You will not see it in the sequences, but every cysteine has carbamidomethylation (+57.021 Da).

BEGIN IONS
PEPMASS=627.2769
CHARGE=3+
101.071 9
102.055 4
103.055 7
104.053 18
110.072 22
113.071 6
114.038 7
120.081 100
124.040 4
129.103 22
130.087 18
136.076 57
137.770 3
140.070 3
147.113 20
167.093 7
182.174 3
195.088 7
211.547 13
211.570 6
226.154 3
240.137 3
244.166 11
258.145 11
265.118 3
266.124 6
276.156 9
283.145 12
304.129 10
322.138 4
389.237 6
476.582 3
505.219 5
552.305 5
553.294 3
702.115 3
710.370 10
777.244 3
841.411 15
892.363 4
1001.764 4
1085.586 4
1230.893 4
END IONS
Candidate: FYGHAMQGM[+15.9949]MGTYLEK, moderate, 65%; or FYGHAM[+15.9949]QGMMGTYLEK, very low, 35%
Too few site-determining ions to place the modification firmly.
Neutral mass: 1878.809 Da
Matched peaks (top candidate):
mz,ion
101.071,Imm-Q
102.055,Imm-E
104.053,Imm-M
110.072,Imm-H
120.081,Imm-F
129.103,y(1)-18
130.087,y(1)-17
136.076,Imm-Y
147.113,y(1)
167.093,int. GH-28
195.088,int. GH
258.145,y(2)-18
265.118,int. TY
266.124,int. GHA
276.156,y(2)
283.145,a(2)
304.129,int. GTY-18
322.138,int. GTY
389.237,y(3)
505.219,b(4)
552.305,y(4)
710.370,y(6)
841.411,y(7)
892.363,b(8)

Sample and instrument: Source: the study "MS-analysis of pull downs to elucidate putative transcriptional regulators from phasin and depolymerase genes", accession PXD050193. Species: Cupriavidus necator H16. The sample: strain: Re2058/pCB113 (derived from H16); material: promoter pull-down eluate from crude protein extract; medium: mineral salts medium with canola oil and urea; treatment: promoter DNA pull-down. The peptides result from digestion with trypsin. The data come from Q Exactive HF. The software merged each recognised isotope cluster into one peak at charge 1.